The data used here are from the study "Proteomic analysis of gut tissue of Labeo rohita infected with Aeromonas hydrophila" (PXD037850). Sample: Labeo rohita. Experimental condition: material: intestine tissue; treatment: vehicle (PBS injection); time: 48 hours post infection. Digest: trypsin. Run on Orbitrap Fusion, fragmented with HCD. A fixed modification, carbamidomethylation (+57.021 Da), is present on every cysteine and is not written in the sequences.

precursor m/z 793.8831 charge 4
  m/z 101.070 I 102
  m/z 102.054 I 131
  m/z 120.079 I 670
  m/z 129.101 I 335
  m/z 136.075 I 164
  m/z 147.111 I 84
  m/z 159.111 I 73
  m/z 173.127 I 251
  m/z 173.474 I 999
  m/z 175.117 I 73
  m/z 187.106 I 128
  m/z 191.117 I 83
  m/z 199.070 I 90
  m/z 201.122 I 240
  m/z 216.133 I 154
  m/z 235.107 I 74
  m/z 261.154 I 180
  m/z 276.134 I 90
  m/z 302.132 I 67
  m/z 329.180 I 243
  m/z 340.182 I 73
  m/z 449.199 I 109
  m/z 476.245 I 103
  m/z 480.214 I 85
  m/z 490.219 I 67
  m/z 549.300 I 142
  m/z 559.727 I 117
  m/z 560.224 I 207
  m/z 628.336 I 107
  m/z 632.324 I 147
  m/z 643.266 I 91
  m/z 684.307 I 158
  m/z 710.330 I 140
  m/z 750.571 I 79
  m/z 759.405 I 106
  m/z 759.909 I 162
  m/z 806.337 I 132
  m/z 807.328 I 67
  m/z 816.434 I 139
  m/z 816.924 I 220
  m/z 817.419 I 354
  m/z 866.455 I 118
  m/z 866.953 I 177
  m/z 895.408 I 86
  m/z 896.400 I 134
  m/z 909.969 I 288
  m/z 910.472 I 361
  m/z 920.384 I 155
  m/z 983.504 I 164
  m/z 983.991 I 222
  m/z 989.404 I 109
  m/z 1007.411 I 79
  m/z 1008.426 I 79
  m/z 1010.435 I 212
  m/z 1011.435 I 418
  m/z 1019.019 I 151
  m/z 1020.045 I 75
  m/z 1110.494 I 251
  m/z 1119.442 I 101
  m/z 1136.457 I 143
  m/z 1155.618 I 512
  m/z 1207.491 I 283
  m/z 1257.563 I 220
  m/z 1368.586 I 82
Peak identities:
m/z 101.070: imm Q
m/z 102.054: imm E
m/z 120.079: imm F
m/z 129.101: y1-H2O
m/z 136.075: imm Y
m/z 147.111: y1
m/z 187.106: a2
m/z 261.154: y2
m/z 302.132: internal SVD
m/z 340.182: internal PEI
m/z 449.199: internal FSVD
m/z 480.214: b4
m/z 559.727: b9-H2O^2
m/z 560.224: b9-NH3^2
m/z 632.324: y5
m/z 759.405: y13^2
m/z 759.909: y13^2 M+1
m/z 806.337: b6
m/z 816.434: y7
m/z 816.924: y14^2
m/z 817.419: y14^2 M+1
m/z 866.455: y15^2
m/z 866.953: y15^2 M+1
m/z 909.969: y16^2
m/z 910.472: y16^2 M+1
m/z 920.384: b7
m/z 983.504: y17^2
m/z 989.404: b8-H2O
m/z 1007.411: b8
m/z 1019.019: y18^2
m/z 1119.442: b9-NH3
m/z 1136.457: b9
m/z 1155.618: y10
m/z 1207.491: b10
Proposed peptides:
  DVQHYYNSEAFSVDFSKPEIAIEEINK (prob. 99%)
Modifications: none | Precursor error: -0.1 ppm | Bonds covered: 15 of 26 | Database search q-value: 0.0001 | From protein: Serpin domain-containing protein (H4Q32_014542, A0ABQ8LPJ8) | Residues: 186-212 | Protein's organism: Labeo rohita | Precursor neutral mass: 3171.503 Da
Probably co-isolated: SIQFVDWCPTGFK, charge 2, m/z 792.88; its peaks: b2 201.122, b3 329.180, b4 476.245, y5 549.300, y7 895.408, y8 1010.435